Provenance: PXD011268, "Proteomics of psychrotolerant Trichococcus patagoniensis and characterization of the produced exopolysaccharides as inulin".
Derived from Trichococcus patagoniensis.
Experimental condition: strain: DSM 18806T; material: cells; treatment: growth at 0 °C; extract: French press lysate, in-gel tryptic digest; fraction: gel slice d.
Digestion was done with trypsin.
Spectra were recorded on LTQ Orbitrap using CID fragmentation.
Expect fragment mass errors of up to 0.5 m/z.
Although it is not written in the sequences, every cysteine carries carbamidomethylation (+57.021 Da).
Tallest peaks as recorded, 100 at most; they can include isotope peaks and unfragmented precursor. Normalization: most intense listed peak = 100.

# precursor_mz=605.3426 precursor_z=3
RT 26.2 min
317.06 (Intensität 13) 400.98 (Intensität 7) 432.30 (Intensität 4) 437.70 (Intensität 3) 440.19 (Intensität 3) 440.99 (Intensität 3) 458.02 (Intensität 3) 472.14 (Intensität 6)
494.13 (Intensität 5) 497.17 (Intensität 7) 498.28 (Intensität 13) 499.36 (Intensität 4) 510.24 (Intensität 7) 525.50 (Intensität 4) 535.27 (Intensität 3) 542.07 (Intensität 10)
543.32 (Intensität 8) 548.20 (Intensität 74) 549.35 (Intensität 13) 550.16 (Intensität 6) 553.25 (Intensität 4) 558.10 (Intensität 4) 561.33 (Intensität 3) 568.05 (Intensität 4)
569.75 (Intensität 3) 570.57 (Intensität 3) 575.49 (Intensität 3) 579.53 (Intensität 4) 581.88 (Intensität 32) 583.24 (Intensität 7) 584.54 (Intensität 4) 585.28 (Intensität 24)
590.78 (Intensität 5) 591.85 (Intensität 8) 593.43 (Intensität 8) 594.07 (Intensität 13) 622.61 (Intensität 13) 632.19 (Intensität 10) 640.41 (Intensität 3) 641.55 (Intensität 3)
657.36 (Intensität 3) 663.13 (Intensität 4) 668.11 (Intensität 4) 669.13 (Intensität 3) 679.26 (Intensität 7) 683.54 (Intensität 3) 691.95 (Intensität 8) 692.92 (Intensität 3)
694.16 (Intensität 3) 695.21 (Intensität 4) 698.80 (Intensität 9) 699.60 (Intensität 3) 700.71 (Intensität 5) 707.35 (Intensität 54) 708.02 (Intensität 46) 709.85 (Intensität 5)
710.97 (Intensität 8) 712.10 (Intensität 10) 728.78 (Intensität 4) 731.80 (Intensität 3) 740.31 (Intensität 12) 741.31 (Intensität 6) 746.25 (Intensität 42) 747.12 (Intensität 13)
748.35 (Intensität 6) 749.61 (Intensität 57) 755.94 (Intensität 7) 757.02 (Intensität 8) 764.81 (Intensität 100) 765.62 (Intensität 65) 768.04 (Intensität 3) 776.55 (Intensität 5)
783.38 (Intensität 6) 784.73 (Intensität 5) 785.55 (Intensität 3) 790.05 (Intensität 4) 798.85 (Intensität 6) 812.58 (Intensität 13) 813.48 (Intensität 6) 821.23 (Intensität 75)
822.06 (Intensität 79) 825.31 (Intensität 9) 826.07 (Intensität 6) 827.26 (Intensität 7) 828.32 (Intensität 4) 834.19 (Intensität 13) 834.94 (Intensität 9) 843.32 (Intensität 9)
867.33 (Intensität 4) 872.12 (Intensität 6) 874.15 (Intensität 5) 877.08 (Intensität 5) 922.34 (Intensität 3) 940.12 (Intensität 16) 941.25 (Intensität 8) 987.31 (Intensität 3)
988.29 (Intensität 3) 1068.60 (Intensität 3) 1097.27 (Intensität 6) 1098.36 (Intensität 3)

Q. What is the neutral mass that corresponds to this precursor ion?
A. Multiplying (m/z − 1.00728) by 3 gives a neutral mass of 1813.006 Da.

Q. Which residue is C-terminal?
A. That is lysine (K).

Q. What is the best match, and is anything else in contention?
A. ATIDGLKQLKNAEDVAK (prob. 99%)

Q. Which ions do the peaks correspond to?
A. 317.06 is y3, 458.02 is b5, 548.20 is y15^3, 581.88 is y16^3, 591.85 is b11^2, 622.61 is y11^2, 632.19 is y6, 691.95 is b13^2, 707.35 is y13^2, 740.31 is b14-18^2, 746.25 is y7, 747.12 is y7+i, 749.61 is b14^2, 764.81 is y14^2, 812.58 is y15-18^2, 821.23 is y15^2, 825.31 is b16-18^2, 827.26 is b8, 828.32 is b8+i, 834.19 is b16^2, 1068.60 is b10

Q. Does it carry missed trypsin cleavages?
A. Yes, 2; the enzyme did not cut after K7 and K10.

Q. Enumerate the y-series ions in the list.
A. y3, y6, y7, y11, y13, y14, y15 and y16.

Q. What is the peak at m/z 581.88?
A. m/z 581.88, ion y16^3, the last 16 residues (TIDGLKQLKNAEDVAK), charge 3+.

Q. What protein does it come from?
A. Small ribosomal subunit protein uS5 (rpsE, A0A2T5IP79), residues 139 to 155.